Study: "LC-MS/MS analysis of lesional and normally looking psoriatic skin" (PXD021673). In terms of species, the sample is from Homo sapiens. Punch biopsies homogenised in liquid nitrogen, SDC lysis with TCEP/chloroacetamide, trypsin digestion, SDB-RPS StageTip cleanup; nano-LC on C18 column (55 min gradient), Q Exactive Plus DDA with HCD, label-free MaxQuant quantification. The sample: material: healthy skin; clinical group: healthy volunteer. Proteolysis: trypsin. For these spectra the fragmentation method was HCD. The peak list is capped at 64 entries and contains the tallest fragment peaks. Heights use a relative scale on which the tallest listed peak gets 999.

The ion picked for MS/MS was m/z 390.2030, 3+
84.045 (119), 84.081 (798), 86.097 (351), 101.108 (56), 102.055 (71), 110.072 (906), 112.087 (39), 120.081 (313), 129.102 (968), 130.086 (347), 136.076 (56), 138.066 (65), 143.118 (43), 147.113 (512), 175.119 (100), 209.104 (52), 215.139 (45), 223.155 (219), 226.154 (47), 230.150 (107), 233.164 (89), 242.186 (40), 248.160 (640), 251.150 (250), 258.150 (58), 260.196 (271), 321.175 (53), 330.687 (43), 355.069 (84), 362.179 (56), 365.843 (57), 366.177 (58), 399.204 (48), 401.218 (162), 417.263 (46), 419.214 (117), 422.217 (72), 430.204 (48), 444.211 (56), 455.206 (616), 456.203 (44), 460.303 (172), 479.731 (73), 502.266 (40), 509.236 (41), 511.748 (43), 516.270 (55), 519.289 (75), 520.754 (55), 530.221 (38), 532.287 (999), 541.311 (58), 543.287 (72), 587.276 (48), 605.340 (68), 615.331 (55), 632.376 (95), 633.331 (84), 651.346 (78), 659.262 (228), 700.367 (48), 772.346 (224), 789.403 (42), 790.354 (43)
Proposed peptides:
1. HLEEERDLK | confident, 99%
Molecular formula: C49H81N15O18
Precursor error: -1.1 ppm
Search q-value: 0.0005
Precursor neutral mass: 1167.587 Da
Ion assignments:
84.045  E-H2O immonium
84.081  K-NH3 immonium
86.097  L/I immonium
101.108  K immonium
102.055  E immonium
110.072  H immonium
112.087  R-NH3 immonium
129.102  y1-H2O
130.086  y1-NH3
147.113  y1
223.155  a2
242.186  y2-H2O
251.150  b2
260.196  y2
330.687  y5 2+
362.179  b3-H2O
455.206  b7 2+
509.236  b4
511.748  b8 2+
516.270  y8 2+
530.221  int. EERD
789.403  y6